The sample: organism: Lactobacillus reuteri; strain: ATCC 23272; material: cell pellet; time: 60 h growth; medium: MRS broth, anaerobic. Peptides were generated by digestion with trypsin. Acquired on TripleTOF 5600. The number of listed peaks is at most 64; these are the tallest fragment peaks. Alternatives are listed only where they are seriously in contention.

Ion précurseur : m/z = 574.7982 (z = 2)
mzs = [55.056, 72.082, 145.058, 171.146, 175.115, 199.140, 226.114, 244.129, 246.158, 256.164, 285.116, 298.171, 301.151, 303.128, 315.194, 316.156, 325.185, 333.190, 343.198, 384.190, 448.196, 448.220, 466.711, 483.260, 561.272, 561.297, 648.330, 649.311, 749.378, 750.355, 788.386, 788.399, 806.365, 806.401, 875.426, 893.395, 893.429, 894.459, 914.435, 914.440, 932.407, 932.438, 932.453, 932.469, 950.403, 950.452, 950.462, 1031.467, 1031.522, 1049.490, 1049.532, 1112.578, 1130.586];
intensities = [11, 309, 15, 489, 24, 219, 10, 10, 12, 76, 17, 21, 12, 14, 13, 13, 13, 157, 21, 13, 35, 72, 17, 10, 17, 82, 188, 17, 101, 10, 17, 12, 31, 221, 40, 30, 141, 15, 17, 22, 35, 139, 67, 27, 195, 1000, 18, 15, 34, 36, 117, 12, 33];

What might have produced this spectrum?
VVGSGTSLDSAR (very high)

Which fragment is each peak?
V immonium 72.082; int GS 145.058; a2 171.146; y1 175.115; b2 199.140; int VGS-H2O 226.114; int VGS 244.129; y2 246.158; b3 256.164; int VGSG 301.151; int GSGT 303.128; y3-NH3 316.156; b4-H2O 325.185; y3 333.190; b4 343.198; y4 448.220; b6-H2O 483.260; y5 561.297; y6 648.330; y7 749.378; y8-H2O 788.386; y8 806.401; y9-H2O 875.426; y9 893.429; y10-H2O 932.438; y10 950.452; y11-H2O 1031.522; y11 1049.532

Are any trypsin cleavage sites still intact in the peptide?
None.

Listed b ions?
b2, b3 and b4.